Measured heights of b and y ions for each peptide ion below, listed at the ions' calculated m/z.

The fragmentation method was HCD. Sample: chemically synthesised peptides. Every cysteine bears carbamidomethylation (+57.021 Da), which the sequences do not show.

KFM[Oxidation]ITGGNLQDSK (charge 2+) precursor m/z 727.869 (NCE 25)
234.14	100	y2
663.82	33	y12^2+
818.40	67	y8
919.45	67	y9
1032.53	33	y10
1221.59	67	b11

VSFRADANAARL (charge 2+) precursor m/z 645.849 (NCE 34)
132.10	6	y1
187.11	20	b2
288.20	6	y2
359.24	7	y3
430.28	11	y4
431.21	14	b8^2+
466.73	11	b9^2+
479.26	6	y9^2+
490.28	20	b4
552.80	14	y10^2+
561.31	4	b5
580.30	75	b11^2+
596.32	7	y11^2+
615.36	100	y6
676.34	82	b6
730.38	25	y7
747.38	10	b7
801.42	51	y8
861.42	22	b8
932.46	20	b9
1003.50	21	b10

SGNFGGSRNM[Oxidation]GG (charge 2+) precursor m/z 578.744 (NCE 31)
133.06	2	y2
145.06	14	b2
259.10	47	b3
280.10	3	y3
319.14	2	y6^2+
376.16	1	y8^2+
394.14	2	y4
406.17	10	b4
449.70	10	y9^2+
463.19	3	b5
506.72	2	y10^2+
512.72	2	b10^2+
550.24	5	y5
637.27	9	y6
694.29	35	y7
751.32	100	y8
763.35	4	b8
877.39	3	b9
898.38	28	y9
1012.43	2	y10
1081.45	1	b11

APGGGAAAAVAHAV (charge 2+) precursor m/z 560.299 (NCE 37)
118.09	11	y1
169.10	42	b2
189.12	9	y2
226.12	16	b3
283.14	16	b4
326.18	100	y3
340.16	49	b5
397.22	49	y4
411.20	45	b6
466.24	46	b12^2+
482.24	34	b7
496.29	22	y5
524.78	46	y13^2+
553.27	45	b8
567.32	21	y6
624.31	21	b9
638.36	25	y7
709.40	21	y8
723.38	60	b10
780.44	11	y9
794.42	22	b11
837.46	12	y10
894.48	20	y11
951.50	69	y12
1002.51	6	b13

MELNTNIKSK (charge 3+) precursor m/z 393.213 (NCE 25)
147.11	10	y1
234.14	33	y2
238.17	2	y4^2+
261.09	56	b2
295.19	2	y5^2+
345.71	9	y6^2+
362.24	30	y3
374.17	6	b3
402.73	41	y7^2+
459.27	100	y8^2+
475.32	25	y4
488.22	3	b4
523.80	61	y9^2+
589.27	2	b5
589.37	24	y5
690.41	41	y6
804.46	43	y7

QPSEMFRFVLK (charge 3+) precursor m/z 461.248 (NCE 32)
147.11	95	y1
260.20	37	y2
331.72	8	y5^2+
359.27	4	y3
405.26	29	y6^2+
470.78	60	y7^2+
506.33	6	y4
535.30	23	y8^2+
561.77	4	b9^2+
578.81	100	y9^2+
618.32	27	b10^2+
627.34	9	y10^2+
662.43	5	y5
809.50	13	y6
940.54	14	y7
1156.62	3	y9

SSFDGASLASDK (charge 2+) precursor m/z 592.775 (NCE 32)
147.11	18	y1
175.07	40	b2
262.14	10	y2
322.14	3	b3
349.17	28	y3
420.21	26	y4
437.17	6	b4
505.74	6	y10^2+
533.29	16	y5
620.33	48	y6
691.36	19	y7
748.38	94	y8
863.41	100	y9
1010.48	38	y10
1097.51	3	y11

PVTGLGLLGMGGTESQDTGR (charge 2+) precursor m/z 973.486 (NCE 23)
175.12	3	y1
298.18	6	b3
333.19	15	y3
355.20	5	b4
448.22	5	y4
468.28	24	b5
525.30	10	b6
638.39	41	b7
663.31	11	y6
751.47	59	b8
792.35	5	y7
808.49	12	b9
824.90	4	y17^2+
875.43	53	y18^2+
893.40	4	y8
939.53	32	b10
950.42	18	y9
996.55	10	b11
1007.44	52	y10
1138.48	19	y11
1195.50	100	y12
1308.58	41	y13
1421.67	6	y14
1478.69	22	y15

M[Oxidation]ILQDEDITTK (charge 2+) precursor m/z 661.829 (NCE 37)
147.11	40	y1
248.16	53	y2
261.13	91	b2
349.21	100	y3
374.21	69	b3
462.29	48	y4
577.32	26	y5
706.36	27	y6
821.39	47	y7
861.37	3	b7
949.45	31	y8
1062.53	53	y9
1175.62	4	y10